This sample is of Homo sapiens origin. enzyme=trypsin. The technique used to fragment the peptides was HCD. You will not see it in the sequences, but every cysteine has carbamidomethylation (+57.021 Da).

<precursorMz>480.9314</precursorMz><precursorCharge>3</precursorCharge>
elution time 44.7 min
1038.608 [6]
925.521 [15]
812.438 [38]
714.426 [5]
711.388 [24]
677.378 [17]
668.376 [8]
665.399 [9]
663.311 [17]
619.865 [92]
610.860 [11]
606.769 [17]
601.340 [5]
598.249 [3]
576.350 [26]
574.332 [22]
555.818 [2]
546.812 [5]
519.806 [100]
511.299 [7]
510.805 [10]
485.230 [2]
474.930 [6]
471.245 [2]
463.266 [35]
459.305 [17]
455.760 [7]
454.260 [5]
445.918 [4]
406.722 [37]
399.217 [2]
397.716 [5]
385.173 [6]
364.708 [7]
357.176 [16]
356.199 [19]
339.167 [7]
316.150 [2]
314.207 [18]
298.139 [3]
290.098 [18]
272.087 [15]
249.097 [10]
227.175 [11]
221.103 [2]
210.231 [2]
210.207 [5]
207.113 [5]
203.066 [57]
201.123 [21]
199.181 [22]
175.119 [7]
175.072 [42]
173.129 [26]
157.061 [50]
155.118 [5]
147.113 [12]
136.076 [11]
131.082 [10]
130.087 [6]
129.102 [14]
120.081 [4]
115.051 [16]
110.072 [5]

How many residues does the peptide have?
The peptide is 13 residues long.

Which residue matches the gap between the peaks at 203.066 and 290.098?
The gap comes to 87.032. The residue that fits is serine (S), residue mass 87.032.

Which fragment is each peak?
147.11 (y1), 459.31 (y4), 574.33 (y5), 711.39 (y6), 356.20 (y6²⁺), 812.44 (y7), 406.72 (y7²⁺), 925.52 (y8), 463.27 (y8²⁺), 1038.61 (y9), 519.81 (y9²⁺), 576.35 (y10²⁺), 619.87 (y11²⁺), 677.38 (y12²⁺), 203.07 (b2), 290.10 (b3), 129.10 (y1-H2O), 130.09 (y1-NH3), 397.72 (y7-H2O²⁺), 454.26 (y8-H2O²⁺), 510.81 (y9-H2O²⁺), 610.86 (y11-H2O²⁺), 668.38 (y12-H2O²⁺), 272.09 (b3-H2O), 385.17 (b4-H2O), 175.07 (a2), 474.93 (precursor-H2O³⁺), 173.13 (int. SI-CO), 199.18 (int. IL-CO), 201.12 (int. SI), 227.18 (int. IL), 298.14 (int. DSI-H2O), 314.21 (int. SIL), 316.15 (int. DSI), 110.07 (immonium H)

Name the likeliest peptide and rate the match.
SDSILLTHDGRVK
Estimated confidence: 0.99

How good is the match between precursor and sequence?
Compared with the calculated m/z (480.9317), the error amounts to -0.6 ppm.

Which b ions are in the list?
b2 and b3.

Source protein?
Serine/threonine-protein kinase PAK 4 (PAK4, O96013), residues 443 to 455.